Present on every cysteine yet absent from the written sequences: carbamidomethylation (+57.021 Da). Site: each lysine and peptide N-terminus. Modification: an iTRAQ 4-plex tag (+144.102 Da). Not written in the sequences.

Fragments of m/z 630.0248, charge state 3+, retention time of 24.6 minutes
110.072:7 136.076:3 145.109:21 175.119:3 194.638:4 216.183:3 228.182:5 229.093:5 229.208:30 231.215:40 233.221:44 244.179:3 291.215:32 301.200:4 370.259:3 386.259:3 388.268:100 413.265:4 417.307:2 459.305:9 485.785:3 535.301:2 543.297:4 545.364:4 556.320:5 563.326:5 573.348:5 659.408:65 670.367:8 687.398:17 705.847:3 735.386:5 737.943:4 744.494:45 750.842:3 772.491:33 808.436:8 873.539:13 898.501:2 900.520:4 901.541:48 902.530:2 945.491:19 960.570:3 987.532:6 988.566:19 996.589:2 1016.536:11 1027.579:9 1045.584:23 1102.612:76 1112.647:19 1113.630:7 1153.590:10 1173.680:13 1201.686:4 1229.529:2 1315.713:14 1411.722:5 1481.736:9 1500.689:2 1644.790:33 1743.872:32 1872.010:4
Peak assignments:
388.268  y(2)
1102.612  b(8)
659.408  b(3)
901.541  b(5)
744.494  a(4)
772.491  b(4)
291.215  y(1)
1045.584  b(7)
145.109  intact tag
988.566  b(6)
687.398  y(5)
1315.713  b(10)
873.539  a(5)
1173.680  a(9)
459.305  y(3)
1027.579  b(7)-18
670.367  y(5)-17
987.532  y(9)
556.320  y(4)-17
573.348  y(4)
229.093  internal NN
543.297  b(8)-17(2+)
194.638  y(2)(2+)
545.364  b(2)
1201.686  b(9)
485.785  b(6)-18(2+)
370.259  y(2)-18
960.570  a(6)
417.307  b(1)
Peptide: KQNLESGGVNNAPK
Certainty: firm
Lower-ranked matches: n/a
Mods: only the fixed ones | Chemical formula: C72[13C]9H138N23[15N]3O25 | Error: -0.7 ppm | Cleavages seen: 13 of 13 | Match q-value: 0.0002 | Order not fixed by the main ion series: none

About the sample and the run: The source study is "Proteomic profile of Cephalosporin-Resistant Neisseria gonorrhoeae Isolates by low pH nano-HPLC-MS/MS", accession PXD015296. Source species: Neisseria gonorrhoeae. The digesting enzyme was trypsin. The mass spectrometer used for acquisition was Q Exactive.